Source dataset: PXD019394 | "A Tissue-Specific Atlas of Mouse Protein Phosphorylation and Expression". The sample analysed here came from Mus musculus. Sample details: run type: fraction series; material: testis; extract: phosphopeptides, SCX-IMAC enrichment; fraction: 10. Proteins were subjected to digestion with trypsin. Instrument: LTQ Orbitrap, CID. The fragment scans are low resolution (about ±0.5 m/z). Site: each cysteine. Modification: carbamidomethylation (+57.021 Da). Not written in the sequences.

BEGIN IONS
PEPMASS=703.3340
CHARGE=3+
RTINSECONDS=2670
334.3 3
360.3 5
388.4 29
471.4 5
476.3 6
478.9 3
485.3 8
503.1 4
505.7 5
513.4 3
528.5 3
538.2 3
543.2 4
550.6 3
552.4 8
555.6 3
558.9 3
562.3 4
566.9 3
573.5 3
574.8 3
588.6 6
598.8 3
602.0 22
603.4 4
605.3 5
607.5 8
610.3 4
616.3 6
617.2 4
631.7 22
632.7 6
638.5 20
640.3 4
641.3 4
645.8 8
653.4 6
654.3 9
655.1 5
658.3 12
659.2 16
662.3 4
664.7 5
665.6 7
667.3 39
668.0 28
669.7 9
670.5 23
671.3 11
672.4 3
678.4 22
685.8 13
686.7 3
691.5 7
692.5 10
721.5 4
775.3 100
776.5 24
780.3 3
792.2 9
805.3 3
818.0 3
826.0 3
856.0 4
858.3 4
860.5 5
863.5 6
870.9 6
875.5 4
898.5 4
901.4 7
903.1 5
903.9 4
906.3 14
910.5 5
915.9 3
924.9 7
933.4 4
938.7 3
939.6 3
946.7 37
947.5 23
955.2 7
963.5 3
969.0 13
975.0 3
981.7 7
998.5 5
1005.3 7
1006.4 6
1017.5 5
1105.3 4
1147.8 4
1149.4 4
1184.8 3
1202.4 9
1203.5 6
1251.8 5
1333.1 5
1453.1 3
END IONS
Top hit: TDSEGDIGKAEVMPAMSELK (99%)
Modified residues: none | Calculated monoisotopic mass: 2106.9813 Da | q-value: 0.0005 | From protein: Beta-gamma crystallin domain containing 3 (Crybg3, A0A338P6N4) | Residues: 1605-1624 | Stretches of unproven order: S3-K9, A10-E11, M13-P14, S17-E18, L19-K20
What each peak is: 476.3 is y4, 607.5 is y5, 678.4 is y6, 906.3 is y8, 1005.3 is y9, 603.4 is y11++, 946.7 is y18++, 669.7 is y19+++, 552.4 is b11++, 1202.4 is b12, 602.0 is b12++, 924.9 is b18++, 388.4 is y7++ or b8++, 658.3 is b13-H2O++ or y12-H2O++, 667.3 is y12++ or b13++, 775.3 is y7 or b8, 1203.5 is b12 isotope